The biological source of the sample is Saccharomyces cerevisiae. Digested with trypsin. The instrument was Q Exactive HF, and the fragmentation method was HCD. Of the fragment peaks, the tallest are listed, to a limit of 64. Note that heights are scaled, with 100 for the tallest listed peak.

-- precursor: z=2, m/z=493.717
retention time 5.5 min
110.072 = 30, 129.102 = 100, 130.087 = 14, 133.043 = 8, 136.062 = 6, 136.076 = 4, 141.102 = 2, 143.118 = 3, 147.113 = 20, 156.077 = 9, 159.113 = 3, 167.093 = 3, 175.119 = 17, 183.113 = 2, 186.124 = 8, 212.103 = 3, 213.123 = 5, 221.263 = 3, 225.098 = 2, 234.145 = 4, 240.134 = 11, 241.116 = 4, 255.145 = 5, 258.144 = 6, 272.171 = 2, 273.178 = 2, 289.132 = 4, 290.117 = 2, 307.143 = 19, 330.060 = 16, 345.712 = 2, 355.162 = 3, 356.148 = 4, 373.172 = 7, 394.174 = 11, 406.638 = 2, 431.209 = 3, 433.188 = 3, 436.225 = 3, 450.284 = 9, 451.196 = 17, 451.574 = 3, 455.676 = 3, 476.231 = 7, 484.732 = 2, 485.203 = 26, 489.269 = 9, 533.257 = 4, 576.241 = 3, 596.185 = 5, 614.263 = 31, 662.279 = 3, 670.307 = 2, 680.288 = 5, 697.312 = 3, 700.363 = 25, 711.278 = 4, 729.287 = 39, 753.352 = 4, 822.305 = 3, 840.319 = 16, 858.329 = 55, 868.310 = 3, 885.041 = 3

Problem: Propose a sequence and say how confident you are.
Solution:
  KEDYGSC[+57.0215]K: 0.99

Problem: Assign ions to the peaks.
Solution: 129.102 -> y1-H2O, 130.087 -> y1-NH3, 133.043 -> Imm-C(cam), 136.076 -> Imm-Y, 147.113 -> y1, 240.134 -> b2-H2O, 241.116 -> b2-NH3, 258.144 -> b2, 289.132 -> y2-H2O, 290.117 -> y2-NH3, 307.143 -> y2, 355.162 -> b3-H2O, 356.148 -> b3-NH3, 373.172 -> b3, 394.174 -> y3, 433.188 -> y4-H2O, 451.196 -> y4, 485.203 -> p-NH3++, 614.263 -> y5, 662.279 -> b6-H2O, 680.288 -> b6, 711.278 -> y6-H2O, 729.287 -> y6, 822.305 -> b7-H2O, 840.319 -> b7, 858.329 -> y7

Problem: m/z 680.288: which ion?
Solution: m/z 680.288 = b6; the first 6 residues (KEDYGS), charge 1+.